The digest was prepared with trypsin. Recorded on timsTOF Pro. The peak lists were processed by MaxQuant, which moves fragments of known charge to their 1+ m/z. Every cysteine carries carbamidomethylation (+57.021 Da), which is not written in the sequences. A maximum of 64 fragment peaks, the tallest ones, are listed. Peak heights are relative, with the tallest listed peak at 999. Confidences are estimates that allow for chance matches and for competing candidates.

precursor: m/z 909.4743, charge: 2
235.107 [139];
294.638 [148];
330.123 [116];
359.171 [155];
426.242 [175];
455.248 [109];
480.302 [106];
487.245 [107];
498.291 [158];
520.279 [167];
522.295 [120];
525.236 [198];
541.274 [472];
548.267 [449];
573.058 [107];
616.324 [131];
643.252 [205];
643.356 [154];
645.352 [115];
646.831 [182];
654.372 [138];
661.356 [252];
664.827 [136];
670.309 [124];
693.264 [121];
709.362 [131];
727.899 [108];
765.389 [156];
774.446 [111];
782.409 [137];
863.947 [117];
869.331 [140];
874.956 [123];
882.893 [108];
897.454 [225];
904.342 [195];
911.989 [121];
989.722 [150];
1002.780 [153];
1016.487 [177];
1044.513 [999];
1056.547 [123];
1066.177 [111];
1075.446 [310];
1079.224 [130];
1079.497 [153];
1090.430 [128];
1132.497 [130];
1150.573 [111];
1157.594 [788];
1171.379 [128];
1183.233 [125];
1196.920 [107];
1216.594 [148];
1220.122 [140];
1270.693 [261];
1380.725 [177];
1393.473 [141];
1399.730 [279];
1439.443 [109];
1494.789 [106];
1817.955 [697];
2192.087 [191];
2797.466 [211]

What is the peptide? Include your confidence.
1. AYALELLFDQLHEGAK (99%)

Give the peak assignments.
b2 235.107
a5 520.279
y5 541.274
b5 548.267
b6-H2O 643.356
b6 661.356
y7-NH3 765.389
b7 774.446
y7 782.409
y8 897.454
y9 1044.513
y10 1157.594
y11 1270.693
y12 1399.730
y13-H2O 1494.789
precursor 1817.955

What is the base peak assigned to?
The peak at m/z 1044.513 is the ion y9, which here means the last 9 residues (FDQLHEGAK), charge 1+.

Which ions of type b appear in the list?
b2, b5, b6 and b7.